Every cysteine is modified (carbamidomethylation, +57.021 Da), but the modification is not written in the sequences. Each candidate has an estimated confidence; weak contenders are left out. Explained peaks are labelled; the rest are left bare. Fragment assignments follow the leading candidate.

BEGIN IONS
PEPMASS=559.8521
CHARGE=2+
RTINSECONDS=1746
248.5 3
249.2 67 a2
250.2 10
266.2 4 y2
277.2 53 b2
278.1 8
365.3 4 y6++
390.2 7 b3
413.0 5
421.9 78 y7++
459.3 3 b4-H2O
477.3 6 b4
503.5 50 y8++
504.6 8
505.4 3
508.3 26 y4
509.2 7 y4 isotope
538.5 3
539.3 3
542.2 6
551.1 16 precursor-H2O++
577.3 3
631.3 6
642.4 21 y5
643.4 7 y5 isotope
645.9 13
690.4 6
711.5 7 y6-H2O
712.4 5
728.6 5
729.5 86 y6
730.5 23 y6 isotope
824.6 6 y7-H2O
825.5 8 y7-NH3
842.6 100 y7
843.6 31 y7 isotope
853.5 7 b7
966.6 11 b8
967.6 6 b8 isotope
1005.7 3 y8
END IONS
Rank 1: LYLSK[Label:13C(6)]NQLK[Label:13C(6)] - 99%
Monoisotopic mass: 1117.6898 Da | Precursor error: -0.1 ppm | Bond coverage: 7 of 8 | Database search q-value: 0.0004 | Source protein: Decorin (Dcn, P28654) | Position in protein: 129-137 | Organism: Mus musculus | Order not shown by the fragments: N6-Q7

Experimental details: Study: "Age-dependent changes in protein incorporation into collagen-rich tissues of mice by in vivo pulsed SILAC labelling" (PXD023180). The sample analysed here came from Mus musculus. Experimental condition: treatment: pulsed SILAC heavy lysine diet. The proteins had been digested by trypsin. Fragmentation by CID. Fragment masses are of low resolution, good to about 0.5 m/z.